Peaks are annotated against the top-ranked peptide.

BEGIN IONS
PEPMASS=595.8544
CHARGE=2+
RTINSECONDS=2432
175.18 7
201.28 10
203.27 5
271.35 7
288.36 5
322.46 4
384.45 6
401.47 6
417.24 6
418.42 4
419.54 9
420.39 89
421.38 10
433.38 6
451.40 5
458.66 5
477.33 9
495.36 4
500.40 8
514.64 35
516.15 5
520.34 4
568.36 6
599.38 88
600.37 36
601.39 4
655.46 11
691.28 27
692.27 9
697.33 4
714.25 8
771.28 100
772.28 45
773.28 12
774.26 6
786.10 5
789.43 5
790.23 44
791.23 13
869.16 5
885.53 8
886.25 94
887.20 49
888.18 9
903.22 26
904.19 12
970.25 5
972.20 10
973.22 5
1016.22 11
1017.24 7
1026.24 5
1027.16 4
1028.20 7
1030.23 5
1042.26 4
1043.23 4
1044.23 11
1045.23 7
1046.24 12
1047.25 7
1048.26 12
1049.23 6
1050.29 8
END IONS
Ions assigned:
m/z 771.28: y7
m/z 420.39: b1
m/z 599.38: y5
m/z 772.28: y7 M+1
m/z 790.23: b5
m/z 600.37: y5 M+1
m/z 691.28: b4
m/z 903.22: b6
m/z 791.23: b5 M+1
m/z 904.19: b6 M+1
m/z 421.38: b1 M+1
m/z 477.33: b2
m/z 692.27: b4 M+1
m/z 885.53: b6-H2O
m/z 714.25: y6
m/z 175.18: y1
m/z 697.33: y6-NH3
Peptide candidates:
1. (itraq8)-DGDVVILR - 0.99
Molecular formula: C45[13C]7H91N14[15N]O16 | Calculated monoisotopic mass: 1189.6973 Da | Share of listed intensity explained: 53% | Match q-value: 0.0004

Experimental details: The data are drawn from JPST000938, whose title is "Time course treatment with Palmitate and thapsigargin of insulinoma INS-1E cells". In terms of species, the sample is from Rattus rattus. Conditions of this sample: material: INS-1E insulinoma cells; strain: INS-1E. Proteolysis was carried out with trypsin. Measured on LTQ Orbitrap Velos (CID). MS2 resolution: low (0.5 m/z tolerance).